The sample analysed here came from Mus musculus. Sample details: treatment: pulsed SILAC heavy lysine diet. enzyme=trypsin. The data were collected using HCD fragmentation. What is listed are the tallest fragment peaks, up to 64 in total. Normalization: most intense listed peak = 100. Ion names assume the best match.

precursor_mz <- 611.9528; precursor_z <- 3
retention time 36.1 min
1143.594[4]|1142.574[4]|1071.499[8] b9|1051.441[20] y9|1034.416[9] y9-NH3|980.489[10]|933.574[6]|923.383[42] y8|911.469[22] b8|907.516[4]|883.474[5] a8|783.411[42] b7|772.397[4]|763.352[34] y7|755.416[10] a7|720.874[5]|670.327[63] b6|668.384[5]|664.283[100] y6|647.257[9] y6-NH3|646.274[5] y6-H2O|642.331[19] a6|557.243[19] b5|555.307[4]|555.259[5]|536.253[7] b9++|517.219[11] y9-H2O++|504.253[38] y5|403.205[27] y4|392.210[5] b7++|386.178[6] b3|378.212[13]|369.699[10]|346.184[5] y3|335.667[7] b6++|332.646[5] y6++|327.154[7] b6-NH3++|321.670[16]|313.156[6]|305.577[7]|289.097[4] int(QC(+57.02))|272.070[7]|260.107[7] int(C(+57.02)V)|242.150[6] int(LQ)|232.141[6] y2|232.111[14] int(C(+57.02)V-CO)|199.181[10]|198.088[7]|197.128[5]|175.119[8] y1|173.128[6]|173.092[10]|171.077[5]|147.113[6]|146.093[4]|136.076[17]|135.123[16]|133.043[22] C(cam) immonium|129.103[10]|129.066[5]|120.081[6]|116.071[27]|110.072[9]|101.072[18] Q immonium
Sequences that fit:
- DNRGNLLQC(+57.02)VC(+57.02)TGNGR, probability 99%
Molecular formula: C70H120N28O26S2
Theoretical neutral mass: 1832.8370 Da
Mass error: -0.2 ppm
Cleavages seen: 12 of 15
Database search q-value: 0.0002
Order not shown by the fragments: D1-R3, G4-N5